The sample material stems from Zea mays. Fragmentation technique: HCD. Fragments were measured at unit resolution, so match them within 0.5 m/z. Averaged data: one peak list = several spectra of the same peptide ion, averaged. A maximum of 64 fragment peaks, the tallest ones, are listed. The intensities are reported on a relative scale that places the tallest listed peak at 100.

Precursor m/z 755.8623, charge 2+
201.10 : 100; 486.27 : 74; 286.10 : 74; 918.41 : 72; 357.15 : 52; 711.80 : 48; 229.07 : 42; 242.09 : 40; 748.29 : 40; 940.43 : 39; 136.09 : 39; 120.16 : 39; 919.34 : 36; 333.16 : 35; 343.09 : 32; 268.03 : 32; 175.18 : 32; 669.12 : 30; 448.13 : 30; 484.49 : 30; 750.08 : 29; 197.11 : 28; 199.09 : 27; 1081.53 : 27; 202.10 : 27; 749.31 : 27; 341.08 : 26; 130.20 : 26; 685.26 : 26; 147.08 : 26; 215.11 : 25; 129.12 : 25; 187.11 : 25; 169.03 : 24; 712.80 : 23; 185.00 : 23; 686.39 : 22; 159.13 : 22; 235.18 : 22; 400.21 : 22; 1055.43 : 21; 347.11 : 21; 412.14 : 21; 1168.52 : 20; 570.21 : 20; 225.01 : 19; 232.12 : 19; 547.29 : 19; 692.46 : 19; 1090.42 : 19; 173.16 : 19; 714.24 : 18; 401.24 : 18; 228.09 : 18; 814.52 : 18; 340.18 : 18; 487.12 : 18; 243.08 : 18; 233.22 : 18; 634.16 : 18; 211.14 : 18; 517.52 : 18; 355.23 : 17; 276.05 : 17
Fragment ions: 147.08 (y1+ +K) | 333.16 (y2+ +W) | 448.13 (y3+ +D) | 547.29 (y4+ +V) | 634.16 (y5+ +S) | 748.29 (y6+ +N) | 918.41 (y8+ +GL) | 1081.53 (y9+ +Y) | 1168.52 (y10+ +S) | 229.07 (b2+ +DL) | 343.09 (b3+ +N) | 129.12 (y1-H2O+) | 211.14 (b2-H2O+) | 412.14 (b4-H2O+) | 201.10 (a2+) | 136.09 (Y immonium) | 159.13 (W immonium) | 919.34 (y8+ isotope)
Rank 1: DLNSYGLNSVDWK
How sure: 0.99
PTMs: none; Calculated monoisotopic mass: 1509.7100 Da; Bond coverage: 10 of 12; Order not shown by the fragments: D1-L2, G6-L7